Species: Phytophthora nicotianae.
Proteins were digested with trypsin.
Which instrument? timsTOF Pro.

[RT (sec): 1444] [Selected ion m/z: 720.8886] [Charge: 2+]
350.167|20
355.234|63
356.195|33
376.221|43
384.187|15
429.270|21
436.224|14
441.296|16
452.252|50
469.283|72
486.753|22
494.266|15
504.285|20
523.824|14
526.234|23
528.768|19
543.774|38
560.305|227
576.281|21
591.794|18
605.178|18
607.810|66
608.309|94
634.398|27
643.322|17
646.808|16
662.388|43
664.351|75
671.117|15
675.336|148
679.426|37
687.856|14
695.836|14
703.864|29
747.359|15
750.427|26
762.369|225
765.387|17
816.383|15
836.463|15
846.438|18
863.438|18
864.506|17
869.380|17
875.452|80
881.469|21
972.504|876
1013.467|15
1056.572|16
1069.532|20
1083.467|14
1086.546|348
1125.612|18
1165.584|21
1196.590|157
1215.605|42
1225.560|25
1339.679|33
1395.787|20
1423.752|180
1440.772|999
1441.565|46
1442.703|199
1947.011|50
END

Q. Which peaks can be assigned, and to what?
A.
- y4, 376.22
- y6 +PS, 560.31
- y7 +D, 675.34
- y8 +S, 762.37
- y9 +L, 875.45
- y10 +P, 972.50
- y10++, 486.75
- y11 +N, 1086.55
- y11++, 543.77
- y12++ +Q, 607.81
- y13++ +L, 664.35
- b3 +LLQ, 355.23
- b4 +N, 469.28
- b6 +PL, 679.43
- b8 +SD, 881.47
- y11-NH3, 1069.53
- y12-H2O, 1196.59
- b4-NH3, 452.25
- b6-NH3, 662.39
- parent, 1440.77
- internal-LQN, 356.20
- y12++ 13C, 608.31

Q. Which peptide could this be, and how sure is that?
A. LLQNPLSDPSSAAK
Match confidence: 99%

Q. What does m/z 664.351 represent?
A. m/z 664.351 = y13++; the last 13 residues (LQNPLSDPSSAAK), charge 2+.

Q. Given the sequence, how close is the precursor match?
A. Against the calculated m/z of 720.8883, the error is +0.4 ppm.

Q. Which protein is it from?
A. Acyl-CoA dehydrogenase (L915_01971, W2HIV8), residues 450 to 463 (other genes whose proteins hold it: 1).

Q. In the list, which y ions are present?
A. y4, y6, y7, y8, y9, y10, y11, y12 and y13.